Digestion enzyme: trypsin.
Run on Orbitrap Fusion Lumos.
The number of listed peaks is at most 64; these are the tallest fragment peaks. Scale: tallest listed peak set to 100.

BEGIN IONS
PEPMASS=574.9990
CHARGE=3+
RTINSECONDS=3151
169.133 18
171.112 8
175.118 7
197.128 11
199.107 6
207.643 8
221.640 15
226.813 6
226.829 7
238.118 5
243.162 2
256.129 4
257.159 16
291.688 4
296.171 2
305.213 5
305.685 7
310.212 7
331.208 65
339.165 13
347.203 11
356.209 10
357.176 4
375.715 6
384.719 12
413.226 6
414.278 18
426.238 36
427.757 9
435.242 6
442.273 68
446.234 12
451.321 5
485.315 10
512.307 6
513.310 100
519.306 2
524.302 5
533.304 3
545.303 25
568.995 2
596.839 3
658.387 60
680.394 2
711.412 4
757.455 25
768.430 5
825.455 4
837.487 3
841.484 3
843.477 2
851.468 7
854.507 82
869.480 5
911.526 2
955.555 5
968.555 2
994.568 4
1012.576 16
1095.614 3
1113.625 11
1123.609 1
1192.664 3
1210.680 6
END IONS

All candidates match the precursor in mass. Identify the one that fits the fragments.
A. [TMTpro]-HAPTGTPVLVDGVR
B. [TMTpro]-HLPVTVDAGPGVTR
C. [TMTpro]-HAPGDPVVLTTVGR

A, which is [TMTpro]-HAPTGTPVLVDGVR. Series b and y, matched ions: 24 for A, 3 for B and 10 for C.

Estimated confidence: 99%
Ion assignments:
  175.12 y1
  331.21 y3
  446.23 y4
  545.30 y5
  658.39 y6
  757.46 y7
  854.51 y8
  427.76 y8 2+
  955.56 y9
  1012.58 y10
  1113.63 y11
  1210.68 y12
  442.27 b1
  221.64 b1 2+
  513.31 b2
  257.16 b2 2+
  305.69 b3 2+
  711.41 b4
  356.21 b4 2+
  768.43 b5
  384.72 b5 2+
  869.48 b6
  435.24 b6 2+
  533.30 b8 2+
  837.49 y8-NH3
  994.57 y10-H2O
  1095.61 y11-H2O
  1192.66 y12-H2O
  596.84 y12-H2O 2+
  347.20 b4-H2O 2+
  375.72 b5-H2O 2+
  851.47 b6-H2O
  426.24 b6-H2O 2+
  524.30 b8-H2O 2+
  414.28 a1
  485.32 a2
  841.48 a6
  569.00 prec-H2O 3+
  169.13 internal PV-CO
  171.11 internal PT-CO
  197.13 internal PV
  199.11 internal PT
  238.12 internal PTG-H2O
  256.13 internal PTG
  310.21 internal PVL
  357.18 internal PTGT
  305.21 tag ion